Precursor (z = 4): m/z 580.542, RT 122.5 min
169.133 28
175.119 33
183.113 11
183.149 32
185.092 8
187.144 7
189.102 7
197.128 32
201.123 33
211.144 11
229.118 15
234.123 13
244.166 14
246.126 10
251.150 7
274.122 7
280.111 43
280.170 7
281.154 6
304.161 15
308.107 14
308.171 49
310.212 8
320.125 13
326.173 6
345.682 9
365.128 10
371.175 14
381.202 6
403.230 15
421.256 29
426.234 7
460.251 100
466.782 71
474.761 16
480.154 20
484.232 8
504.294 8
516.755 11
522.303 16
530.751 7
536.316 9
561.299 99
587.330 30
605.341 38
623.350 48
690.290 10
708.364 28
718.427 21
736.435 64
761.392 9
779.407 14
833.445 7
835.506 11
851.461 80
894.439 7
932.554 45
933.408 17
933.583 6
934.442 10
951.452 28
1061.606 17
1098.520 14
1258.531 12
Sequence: [Carbamidomethyl]-LHLTTIDPIC[Carbamidomethyl]FGDAFTGVER (medium); alternatively LH[Carbamidomethyl]LTTIDPIC[Carbamidomethyl]FGDAFTGVER (very low)
Too few site-determining ions to place the modification firmly.
Fragment matches (top candidate): y1 (175.119); y2 (304.161); y3 (403.230); y4 (460.251); y5 (561.299); y5++ (281.154); y6 (708.364); y7 (779.407); y8 (894.439); y9 (951.452); y10 (1098.520); b2 (308.171); b3 (421.256); b4 (522.303); b5 (623.350); b6 (736.435); b7 (851.461); b7++ (426.234); b8++ (474.761); b9 (1061.606); y6-H2O++ (345.682); y7-H2O (761.392); y7-H2O++ (381.202); b4-H2O (504.294); b5-H2O (605.341); b6-H2O (718.427); b7-H2O (833.445); internal PI-CO (183.149); internal ID-CO (201.123); internal PI (211.144); internal ID (229.118); internal IC[Carbamidomethyl]-CO (246.126); internal HL (251.150); internal IC[Carbamidomethyl] (274.122); internal C[Carbamidomethyl]F-CO (280.111); internal C[Carbamidomethyl]F (308.107); internal FGD (320.125); internal IDP (326.173); internal C[Carbamidomethyl]FG (365.128); internal PIC[Carbamidomethyl] (371.175); internal C[Carbamidomethyl]FGD (480.154); internal PIC[Carbamidomethyl]FGD (690.290)

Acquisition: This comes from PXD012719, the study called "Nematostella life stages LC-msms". This sample is of Nematostella vectensis origin. The proteins were cleaved with trypsin. Run on Q Exactive, fragmented with HCD.